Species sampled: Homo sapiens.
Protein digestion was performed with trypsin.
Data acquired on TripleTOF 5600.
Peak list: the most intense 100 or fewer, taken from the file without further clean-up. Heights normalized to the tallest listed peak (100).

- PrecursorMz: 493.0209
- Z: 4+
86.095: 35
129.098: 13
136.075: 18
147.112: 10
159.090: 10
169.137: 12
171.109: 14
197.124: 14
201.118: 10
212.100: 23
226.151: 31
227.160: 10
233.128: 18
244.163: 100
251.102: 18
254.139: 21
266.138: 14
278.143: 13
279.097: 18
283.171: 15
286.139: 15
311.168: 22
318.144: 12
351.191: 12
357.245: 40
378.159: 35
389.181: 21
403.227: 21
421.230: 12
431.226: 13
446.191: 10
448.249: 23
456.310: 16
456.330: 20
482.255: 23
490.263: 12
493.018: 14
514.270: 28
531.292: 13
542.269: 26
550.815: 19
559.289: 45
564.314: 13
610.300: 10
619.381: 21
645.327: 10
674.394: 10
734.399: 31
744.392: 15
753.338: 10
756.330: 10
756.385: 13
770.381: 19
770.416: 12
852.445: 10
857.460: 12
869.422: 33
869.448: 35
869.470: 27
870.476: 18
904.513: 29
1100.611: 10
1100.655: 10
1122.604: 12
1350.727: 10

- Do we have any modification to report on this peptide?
  No, there is none to report.

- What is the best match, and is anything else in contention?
  IGPYQPNVPVGIDYVIPK
How sure: 0.99

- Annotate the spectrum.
  86.095 = imm. L/I; 136.075 = imm. Y; 147.112 = y1; 171.109 = b2; 244.163 = y2; 251.102 = internal-DY-CO; 279.097 = internal-DY; 286.139 = internal-GID; 311.168 = internal-PNV; 318.144 = internal-GPY; 357.245 = y3; 389.181 = internal-PYQ; 431.226 = b4; 456.310 = y4; 531.292 = a5; 542.269 = b5-NH3; 550.815 = y10^2; 559.289 = b5; 564.314 = internal-PNVPVG; 619.381 = y5; 734.399 = y6; 770.381 = b7; 869.448 = b8; 904.513 = y8; 1100.655 = y10; 1122.604 = b11; 1350.727 = b13

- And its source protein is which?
  Matrin-3 (MATR3, P43243), residues 781 to 798.

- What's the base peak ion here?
  The annotation at m/z 244.163 is y2, which stands for the last 2 residues (PK), charge 1+.

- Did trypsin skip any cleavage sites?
  None.

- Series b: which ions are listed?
  b2, b4, b5, b7, b8, b11 and b13.